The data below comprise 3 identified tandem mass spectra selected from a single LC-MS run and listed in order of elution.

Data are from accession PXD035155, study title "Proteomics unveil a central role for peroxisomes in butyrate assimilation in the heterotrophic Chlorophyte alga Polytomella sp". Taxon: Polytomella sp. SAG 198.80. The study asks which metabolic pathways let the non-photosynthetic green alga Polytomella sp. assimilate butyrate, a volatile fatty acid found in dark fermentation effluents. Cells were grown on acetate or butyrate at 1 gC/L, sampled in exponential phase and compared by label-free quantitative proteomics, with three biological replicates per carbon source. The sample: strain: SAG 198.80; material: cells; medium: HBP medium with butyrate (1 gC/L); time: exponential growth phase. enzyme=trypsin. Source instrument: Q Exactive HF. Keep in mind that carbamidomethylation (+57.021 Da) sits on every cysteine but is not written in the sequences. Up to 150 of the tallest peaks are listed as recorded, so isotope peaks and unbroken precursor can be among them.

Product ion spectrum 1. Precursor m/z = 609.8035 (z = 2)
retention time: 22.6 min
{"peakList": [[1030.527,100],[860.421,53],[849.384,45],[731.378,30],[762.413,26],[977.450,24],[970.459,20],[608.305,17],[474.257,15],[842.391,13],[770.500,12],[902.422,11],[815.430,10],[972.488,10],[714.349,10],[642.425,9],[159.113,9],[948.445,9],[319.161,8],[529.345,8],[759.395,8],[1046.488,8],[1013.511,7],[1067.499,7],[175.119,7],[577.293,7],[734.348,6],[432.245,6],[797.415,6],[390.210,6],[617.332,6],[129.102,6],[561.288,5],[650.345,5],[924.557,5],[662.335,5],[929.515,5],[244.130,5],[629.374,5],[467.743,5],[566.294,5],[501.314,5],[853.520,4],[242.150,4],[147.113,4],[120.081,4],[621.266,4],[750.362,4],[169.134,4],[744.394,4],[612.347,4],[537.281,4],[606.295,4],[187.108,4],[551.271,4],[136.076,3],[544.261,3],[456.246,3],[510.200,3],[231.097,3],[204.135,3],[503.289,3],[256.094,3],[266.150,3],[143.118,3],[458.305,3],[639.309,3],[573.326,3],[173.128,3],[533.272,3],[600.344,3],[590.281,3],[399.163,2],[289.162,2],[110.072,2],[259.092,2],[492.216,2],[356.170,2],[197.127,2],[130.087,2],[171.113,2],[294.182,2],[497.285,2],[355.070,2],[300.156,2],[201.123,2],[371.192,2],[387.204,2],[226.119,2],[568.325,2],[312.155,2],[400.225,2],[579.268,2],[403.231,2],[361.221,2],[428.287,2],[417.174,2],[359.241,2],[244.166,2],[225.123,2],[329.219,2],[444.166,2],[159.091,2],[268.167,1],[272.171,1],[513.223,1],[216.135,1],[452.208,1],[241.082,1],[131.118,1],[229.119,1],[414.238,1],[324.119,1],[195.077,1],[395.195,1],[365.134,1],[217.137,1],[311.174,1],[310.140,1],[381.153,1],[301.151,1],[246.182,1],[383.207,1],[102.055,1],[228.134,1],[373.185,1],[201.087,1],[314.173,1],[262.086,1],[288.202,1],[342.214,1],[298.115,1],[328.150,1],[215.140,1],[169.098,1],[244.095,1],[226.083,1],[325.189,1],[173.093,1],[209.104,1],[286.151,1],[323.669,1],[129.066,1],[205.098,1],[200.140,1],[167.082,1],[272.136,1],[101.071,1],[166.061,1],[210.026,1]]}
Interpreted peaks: 147.113 is y1, 204.135 is y2, 319.161 is y3, 432.245 is y4, 561.288 is y5, 662.335 is y6, 977.450 is y8, 242.150 is b2, 371.192 is b3, 129.102 is y1-H2O, 130.087 is y1-NH3, 187.108 is y2-NH3, 301.151 is y3-H2O, 414.238 is y4-H2O, 544.261 is y5-NH3, 225.123 is b2-NH3, 101.071 is imm(Q), 102.055 is imm(E), 159.091 is imm(W)
Proposed peptide: LQEWTELN[+0.9840]GK (90%)
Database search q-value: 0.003
Order not fixed by the main ion series: L1-Q2

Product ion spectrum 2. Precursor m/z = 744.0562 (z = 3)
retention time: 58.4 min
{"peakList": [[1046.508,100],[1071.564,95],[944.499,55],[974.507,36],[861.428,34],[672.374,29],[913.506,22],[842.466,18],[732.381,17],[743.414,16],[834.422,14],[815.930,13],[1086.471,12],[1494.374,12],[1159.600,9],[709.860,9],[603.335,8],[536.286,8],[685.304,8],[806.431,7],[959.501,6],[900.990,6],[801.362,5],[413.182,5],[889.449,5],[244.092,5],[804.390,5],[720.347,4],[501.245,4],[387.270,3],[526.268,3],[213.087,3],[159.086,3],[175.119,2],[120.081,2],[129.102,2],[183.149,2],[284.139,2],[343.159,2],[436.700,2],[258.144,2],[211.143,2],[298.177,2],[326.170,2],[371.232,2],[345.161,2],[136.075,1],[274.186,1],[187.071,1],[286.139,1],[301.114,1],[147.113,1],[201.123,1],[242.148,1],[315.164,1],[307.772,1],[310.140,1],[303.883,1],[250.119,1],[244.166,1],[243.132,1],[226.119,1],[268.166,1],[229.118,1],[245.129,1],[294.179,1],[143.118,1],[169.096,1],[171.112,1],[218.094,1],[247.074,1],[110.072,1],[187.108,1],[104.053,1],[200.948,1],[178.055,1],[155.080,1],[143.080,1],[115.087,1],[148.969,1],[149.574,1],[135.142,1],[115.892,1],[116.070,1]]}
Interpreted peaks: 175.119 is y1, 274.186 is y2, 387.270 is y3, 603.335 is y5, 732.381 is y6, 861.428 is y7, 974.507 is y8, 1071.564 is y9, 536.286 is y9++, 709.860 is y12++, 815.930 is y14++, 900.990 is y16++, 944.499 is y17++, 187.071 is b2, 244.092 is b3, 343.159 is b4, 1046.508 is b11, 1159.600 is b12, 315.164 is a4, 143.118 is internal GL-CO, 169.096 is internal VS-H2O, 171.112 is internal GL, 183.149 is internal IP-CO, 187.108 is internal VS, 201.123 is internal DI-CO, 211.143 is internal IP, 229.118 is internal DI, 243.132 is internal LE, 258.144 is internal SGL, 685.304 is internal PLEETD
Proposed peptide: DAGVSGLLVPDIPLEETDIVR plus a sodium ion in place of a proton (+21.982 Da), site not determined (90%)

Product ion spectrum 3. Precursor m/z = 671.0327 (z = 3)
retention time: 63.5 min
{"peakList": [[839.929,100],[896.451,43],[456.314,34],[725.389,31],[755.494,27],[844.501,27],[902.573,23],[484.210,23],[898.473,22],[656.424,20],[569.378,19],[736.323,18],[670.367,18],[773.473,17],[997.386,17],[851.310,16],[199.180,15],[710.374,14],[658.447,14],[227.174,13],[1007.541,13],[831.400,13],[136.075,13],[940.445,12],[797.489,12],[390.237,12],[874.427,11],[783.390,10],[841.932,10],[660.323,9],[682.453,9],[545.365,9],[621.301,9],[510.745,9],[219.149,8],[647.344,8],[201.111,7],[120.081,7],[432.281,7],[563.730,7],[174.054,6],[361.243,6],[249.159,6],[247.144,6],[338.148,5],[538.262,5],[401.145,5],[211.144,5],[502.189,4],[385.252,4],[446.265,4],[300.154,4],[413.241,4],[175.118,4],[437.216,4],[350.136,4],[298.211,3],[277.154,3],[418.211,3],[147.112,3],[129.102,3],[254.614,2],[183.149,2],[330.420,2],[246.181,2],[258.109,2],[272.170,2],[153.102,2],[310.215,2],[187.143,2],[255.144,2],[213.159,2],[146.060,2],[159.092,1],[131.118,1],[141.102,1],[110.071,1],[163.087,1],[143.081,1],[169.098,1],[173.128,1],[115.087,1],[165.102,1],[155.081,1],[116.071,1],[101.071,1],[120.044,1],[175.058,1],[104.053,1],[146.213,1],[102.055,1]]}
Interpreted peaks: 147.112 is y1, 361.243 is y3, 432.281 is y4, 545.365 is y5, 658.447 is y6, 773.473 is y7, 227.174 is b2, 390.237 is b3, 129.102 is y1-H2O, 116.071 is y2-NH3++, 199.180 is a2, 104.053 is imm(M), 136.075 is imm(Y)
Proposed peptide: LIYLPMN[+0.9840]GTYADLLALTK (85%)
Order not fixed by the main ion series: L4-A11, L16-T17